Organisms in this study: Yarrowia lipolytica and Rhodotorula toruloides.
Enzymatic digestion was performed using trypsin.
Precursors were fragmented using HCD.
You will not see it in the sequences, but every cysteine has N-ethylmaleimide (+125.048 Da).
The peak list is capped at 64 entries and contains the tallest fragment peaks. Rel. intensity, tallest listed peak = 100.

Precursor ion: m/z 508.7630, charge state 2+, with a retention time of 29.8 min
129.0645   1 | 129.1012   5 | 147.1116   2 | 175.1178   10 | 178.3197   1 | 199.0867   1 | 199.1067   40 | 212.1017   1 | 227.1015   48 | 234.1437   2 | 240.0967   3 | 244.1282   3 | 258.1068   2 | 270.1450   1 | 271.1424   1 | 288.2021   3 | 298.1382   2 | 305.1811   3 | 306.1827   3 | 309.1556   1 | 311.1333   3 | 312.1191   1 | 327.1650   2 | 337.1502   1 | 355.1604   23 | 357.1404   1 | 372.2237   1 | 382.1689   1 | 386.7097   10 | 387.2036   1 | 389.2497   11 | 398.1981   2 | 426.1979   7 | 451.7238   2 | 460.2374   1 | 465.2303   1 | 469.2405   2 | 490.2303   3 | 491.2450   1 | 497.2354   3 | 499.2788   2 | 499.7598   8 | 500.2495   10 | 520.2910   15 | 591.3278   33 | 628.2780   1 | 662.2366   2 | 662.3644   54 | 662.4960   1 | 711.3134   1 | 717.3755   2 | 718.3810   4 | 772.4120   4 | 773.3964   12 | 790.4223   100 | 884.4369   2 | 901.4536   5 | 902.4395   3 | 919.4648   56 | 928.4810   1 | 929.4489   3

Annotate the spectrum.
y(1) +R 175.1178
y(2) +I 288.2021
y(3) +T 389.2497
y(4) +M 520.2910
y(5) +A 591.3278
y(6) +A 662.3644
y(7) +Q 790.4223
y(8) +E 919.4648
y(8)++ 460.2374
b(2) +PE 227.1015
b(3) +Q 355.1604
b(4) +A 426.1979
b(5) +A 497.2354
b(6) +M 628.2780
y(3)-NH3 372.2237
y(7)-H2O 772.4120
y(7)-NH3 773.3964
y(7)-H2O++ 386.7097
y(7)-NH3++ 387.2036
y(8)-H2O 901.4536
y(8)-NH3 902.4395
y(8)-NH3++ 451.7238
b(3)-H2O 337.1502
b(7)-H2O 711.3134
a(2) 199.1067
a(3) 327.1650
a(5) 469.2405
precursor-H2O++ 499.7598
precursor-NH3++ 500.2495
internal EQ-H2O 240.0967
internal EQ 258.1068

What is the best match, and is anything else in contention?
#1 PEQAAMTIR (99%)

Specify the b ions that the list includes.
b2, b3, b4, b5 and b6.

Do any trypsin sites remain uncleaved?
No missed sites.

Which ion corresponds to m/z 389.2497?
m/z 389.2497 is assigned as y(3), that is, the last 3 residues (TIR), charge 1+.